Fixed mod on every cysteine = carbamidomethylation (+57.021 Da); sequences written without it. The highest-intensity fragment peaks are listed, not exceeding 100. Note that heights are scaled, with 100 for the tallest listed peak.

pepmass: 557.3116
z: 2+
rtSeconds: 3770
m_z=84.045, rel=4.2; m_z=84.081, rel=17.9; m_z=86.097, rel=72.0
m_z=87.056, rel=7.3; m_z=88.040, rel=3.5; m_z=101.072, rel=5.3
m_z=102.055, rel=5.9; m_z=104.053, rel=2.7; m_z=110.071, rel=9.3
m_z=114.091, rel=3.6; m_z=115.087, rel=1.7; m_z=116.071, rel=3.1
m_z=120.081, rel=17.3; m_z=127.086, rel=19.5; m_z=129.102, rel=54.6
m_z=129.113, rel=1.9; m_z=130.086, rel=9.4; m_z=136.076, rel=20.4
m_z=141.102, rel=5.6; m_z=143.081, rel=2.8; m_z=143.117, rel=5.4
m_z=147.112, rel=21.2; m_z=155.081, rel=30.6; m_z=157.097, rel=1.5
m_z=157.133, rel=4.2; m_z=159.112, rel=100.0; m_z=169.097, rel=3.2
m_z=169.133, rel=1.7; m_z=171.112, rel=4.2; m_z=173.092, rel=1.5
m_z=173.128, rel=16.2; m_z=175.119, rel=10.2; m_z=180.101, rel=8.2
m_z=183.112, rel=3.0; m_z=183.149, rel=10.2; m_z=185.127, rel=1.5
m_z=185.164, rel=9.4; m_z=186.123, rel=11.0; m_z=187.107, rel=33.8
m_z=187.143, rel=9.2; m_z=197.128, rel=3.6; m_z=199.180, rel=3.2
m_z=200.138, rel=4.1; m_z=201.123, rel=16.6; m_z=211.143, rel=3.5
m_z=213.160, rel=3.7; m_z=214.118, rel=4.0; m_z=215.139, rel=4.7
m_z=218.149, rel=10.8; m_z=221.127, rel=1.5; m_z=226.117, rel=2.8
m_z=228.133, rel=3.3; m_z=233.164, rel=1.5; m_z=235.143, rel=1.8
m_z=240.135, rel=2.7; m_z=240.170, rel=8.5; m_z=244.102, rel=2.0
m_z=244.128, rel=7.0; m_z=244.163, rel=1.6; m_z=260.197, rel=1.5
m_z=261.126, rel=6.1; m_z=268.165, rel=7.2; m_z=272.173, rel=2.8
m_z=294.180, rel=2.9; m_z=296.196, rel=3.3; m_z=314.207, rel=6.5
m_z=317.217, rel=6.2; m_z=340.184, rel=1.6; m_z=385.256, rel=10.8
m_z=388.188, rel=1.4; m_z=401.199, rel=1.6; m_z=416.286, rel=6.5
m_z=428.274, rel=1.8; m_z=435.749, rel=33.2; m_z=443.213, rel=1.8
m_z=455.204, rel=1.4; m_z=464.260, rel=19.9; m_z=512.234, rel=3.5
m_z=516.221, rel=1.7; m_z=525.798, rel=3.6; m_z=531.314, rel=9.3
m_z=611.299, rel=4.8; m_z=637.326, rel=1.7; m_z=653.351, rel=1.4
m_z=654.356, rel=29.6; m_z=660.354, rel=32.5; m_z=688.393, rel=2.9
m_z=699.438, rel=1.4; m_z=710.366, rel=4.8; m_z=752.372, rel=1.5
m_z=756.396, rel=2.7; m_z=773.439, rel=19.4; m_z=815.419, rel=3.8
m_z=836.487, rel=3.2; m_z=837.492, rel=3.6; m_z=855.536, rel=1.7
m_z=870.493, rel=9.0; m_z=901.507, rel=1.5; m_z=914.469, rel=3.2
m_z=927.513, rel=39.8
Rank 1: SVGPIEDVVAK
Reliability: 99%
Lower-ranked matches: none close
Calculated monoisotopic mass: 1112.6077 Da; Precursor mass error: +0.8 ppm; Explained intensity: 67%; Bond coverage: 9 of 10; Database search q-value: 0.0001; Order taken from the database: S1-V2
Assignments: y1 (147.112); y2 (218.149); y3 (317.217); y4 (416.286); y5 (531.314); y6 (660.354); y7 (773.439); y8 (870.493); y8²⁺ (435.749); y9 (927.513); y9²⁺ (464.260); b2 (187.107); b3 (244.128); y1-H2O (129.102); y1-NH3 (130.086); y2-H2O (200.138); y2-NH3 (201.123); b2-H2O (169.097); b3-H2O (226.117); a2 (159.112); int. GP-CO (127.086); int. VA-CO (143.117); int. GP (155.081); int. VG (157.097); int. VA (171.112); int. PI-CO (183.149); int. PI (211.143); int. GPI (268.165); int. PIE (340.184); int. EDVV (443.213); int. PIEDVV (653.351); imm(E-H2O) (84.045); imm(K-NH3) (84.081); imm(L/I) (86.097); imm(D) (88.040); imm(E) (102.055)

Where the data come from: Protein cleavage by trypsin.